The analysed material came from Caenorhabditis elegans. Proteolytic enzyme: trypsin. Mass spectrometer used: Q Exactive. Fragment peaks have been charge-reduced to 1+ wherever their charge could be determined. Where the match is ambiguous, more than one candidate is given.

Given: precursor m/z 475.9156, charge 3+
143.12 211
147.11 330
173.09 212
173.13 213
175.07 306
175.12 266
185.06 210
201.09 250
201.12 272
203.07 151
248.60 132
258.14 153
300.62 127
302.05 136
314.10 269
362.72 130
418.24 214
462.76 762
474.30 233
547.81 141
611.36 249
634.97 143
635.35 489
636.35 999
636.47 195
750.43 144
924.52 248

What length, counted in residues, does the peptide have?
Length: 13 residues.

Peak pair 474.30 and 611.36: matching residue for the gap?
The gap comes to 137.06. The residue that fits is histidine (H), residue mass 137.06.

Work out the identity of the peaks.
internal-EA-CO	173.09
a2	175.07
y1	175.12
b2-H2O	185.06
internal-EA	201.09
b2	203.07
b3-H2O	314.10
y6^2+	362.72
y7-H2O^2+	418.24
y8^2+	462.76
y4	474.30
y10^2+	547.81
y5	611.36
y8	924.52

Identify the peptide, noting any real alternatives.
DSEAVAELHSVLR
P(correct): 99%

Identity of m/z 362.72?
The peak at m/z 362.72 comes from y6^2+, that is, the last 6 residues (LHSVLR), charge 2+.

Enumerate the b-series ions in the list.
b2.